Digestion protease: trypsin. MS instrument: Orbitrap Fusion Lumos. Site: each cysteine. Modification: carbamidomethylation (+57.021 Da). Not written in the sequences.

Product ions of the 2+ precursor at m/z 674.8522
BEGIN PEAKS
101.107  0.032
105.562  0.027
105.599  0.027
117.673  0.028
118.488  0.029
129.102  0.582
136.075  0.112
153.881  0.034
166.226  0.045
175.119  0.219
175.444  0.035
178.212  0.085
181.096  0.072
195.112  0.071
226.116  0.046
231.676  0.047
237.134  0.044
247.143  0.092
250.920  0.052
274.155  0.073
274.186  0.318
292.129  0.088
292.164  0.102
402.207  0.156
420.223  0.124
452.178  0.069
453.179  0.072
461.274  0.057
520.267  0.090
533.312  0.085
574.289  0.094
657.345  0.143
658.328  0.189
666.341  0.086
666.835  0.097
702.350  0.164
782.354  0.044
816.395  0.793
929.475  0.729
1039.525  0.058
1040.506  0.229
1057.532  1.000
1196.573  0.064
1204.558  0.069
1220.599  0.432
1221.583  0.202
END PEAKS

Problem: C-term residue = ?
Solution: The residue is arginine (R).

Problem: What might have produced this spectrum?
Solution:
1. KYQINQNGEVR | very strong

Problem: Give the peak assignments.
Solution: y1 at 175.12 | y2 at 274.19 | y5 at 574.29 | y6 at 702.35 | y7 at 816.40 | y8 at 929.48 | y9 at 1057.53 | y10 at 1220.60 | b2 at 292.16 | b3 at 420.22 | b4 at 533.31 | y9-H2O at 1039.53 | y9-NH3 at 1040.51 | y9-H2O²⁺ at 520.27 | b2-H2O at 274.16 | b3-H2O at 402.21 | a1 at 101.11 | prec-NH3²⁺ at 666.34 | internal YQ at 292.13 | Y immonium at 136.08

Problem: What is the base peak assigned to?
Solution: That peak, m/z 1057.532, is y9: the last 9 residues (QINQNGEVR), charge 1+.

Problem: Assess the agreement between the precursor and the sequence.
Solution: The error is +0.2 ppm, given a calculated m/z of 674.8520.

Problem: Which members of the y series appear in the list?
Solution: y1, y2, y5, y6, y7, y8, y9 and y10.

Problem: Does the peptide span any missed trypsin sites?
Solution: Cleavage was missed after K1, for a total of 1.